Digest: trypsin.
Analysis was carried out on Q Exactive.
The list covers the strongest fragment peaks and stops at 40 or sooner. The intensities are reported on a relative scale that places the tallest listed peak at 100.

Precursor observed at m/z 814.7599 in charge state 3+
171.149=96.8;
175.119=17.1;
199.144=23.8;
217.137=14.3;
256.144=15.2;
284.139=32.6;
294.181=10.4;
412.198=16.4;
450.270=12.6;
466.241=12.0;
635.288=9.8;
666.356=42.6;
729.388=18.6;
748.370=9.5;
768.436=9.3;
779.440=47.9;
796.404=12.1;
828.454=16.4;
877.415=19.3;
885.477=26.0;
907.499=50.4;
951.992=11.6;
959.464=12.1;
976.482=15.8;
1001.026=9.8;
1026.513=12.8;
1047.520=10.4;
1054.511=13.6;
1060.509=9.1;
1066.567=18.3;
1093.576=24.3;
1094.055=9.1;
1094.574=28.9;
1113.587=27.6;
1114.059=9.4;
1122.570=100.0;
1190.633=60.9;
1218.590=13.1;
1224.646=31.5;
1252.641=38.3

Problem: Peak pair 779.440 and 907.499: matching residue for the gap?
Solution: Taking the difference yields 128.059, in agreement with glutamine (Q), residue mass 128.059.

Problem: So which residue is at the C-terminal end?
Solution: Arginine (R)

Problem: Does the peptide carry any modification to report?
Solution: None to report.

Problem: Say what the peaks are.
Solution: y1 at 175.119, y3 at 466.241, y5 at 666.356, y6 at 779.440, y7 at 907.499, y8 at 1093.576, y9 at 1190.633, y16 2+ at 1001.026, y18 2+ at 1094.055, y19 2+ at 1122.570, b2 at 199.144, b8 at 768.436, b11 at 1066.567, b12 at 1252.641, y19-NH3 2+ at 1114.059, a2 at 171.149, a12 at 1224.646, int WP-CO at 256.144, int WP at 284.139, int PWQ at 412.198, y8 M+1 at 1094.574

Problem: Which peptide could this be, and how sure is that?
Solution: VVGGEVARPNSWPWQISLQYR
Probability correct: 99%

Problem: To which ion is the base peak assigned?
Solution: At m/z 1122.570: y19 2+, corresponding to the last 19 residues (GGEVARPNSWPWQISLQYR), charge 2+.

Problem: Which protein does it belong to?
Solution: pancreatic elastase (LOC127372260, A0A8C4H7H0), residues 32 to 52 (shared; other genes: 1).

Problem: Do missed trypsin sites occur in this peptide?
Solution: There are none.